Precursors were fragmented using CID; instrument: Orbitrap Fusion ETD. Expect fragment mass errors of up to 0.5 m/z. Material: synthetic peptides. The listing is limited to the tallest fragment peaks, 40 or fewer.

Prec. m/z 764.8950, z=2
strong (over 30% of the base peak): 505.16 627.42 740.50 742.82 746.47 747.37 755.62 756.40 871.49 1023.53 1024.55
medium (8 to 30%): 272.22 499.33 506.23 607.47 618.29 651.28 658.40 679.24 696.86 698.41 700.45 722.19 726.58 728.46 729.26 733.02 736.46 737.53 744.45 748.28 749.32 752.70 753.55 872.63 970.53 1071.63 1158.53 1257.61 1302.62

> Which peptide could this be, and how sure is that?
PEGSSTVMLQLNPR
Confidence in the match: confident
Alternative assignments: nothing close

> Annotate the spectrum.
- y2, 272.22
- y4, 499.33
- y5, 627.42
- b7, 658.40
- y6, 740.50
- precursor-H2O 2+, 755.62
- y7, 871.49
- y7 iso1, 872.63
- y8, 970.53
- y9, 1071.63
- y10, 1158.53
- b12, 1257.61
- y12, 1302.62

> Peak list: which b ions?
b7 and b12.

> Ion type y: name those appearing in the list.
y2, y4, y5, y6, y7, y8, y9, y10 and y12.

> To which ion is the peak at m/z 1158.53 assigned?
You are looking at y10 at m/z 1158.53, which corresponds to the last 10 residues (STVMLQLNPR), charge 1+.